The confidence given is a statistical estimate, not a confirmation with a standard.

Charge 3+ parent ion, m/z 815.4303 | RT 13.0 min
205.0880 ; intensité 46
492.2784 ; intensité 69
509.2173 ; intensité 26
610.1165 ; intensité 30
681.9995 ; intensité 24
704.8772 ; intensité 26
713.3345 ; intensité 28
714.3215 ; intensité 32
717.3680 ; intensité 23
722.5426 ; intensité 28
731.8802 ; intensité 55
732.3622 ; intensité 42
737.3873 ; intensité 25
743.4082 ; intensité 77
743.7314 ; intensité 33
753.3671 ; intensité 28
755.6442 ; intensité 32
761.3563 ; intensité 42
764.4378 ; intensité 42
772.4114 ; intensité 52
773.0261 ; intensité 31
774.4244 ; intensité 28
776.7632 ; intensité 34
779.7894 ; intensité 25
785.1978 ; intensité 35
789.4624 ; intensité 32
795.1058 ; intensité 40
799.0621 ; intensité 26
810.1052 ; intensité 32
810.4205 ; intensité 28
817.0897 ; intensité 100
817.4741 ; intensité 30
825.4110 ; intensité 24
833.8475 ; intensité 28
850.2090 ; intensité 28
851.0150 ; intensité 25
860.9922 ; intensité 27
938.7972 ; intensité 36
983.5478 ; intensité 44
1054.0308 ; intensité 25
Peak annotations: 983.5478 is y10, 492.2784 is y10^2, 743.4082 is y22^3, 772.4114 is y8-NH3
Best match: (+42.01)-SSPPEGKLETKAGHPPAVKAGGMR, 0.60

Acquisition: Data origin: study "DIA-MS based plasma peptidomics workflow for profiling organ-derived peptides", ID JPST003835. Taxonomy: Mus musculus. Experimental condition: material: pancreas; extract: endogenous peptide extract. The peptides were measured without protease digestion. Recorded on timsTOF HT.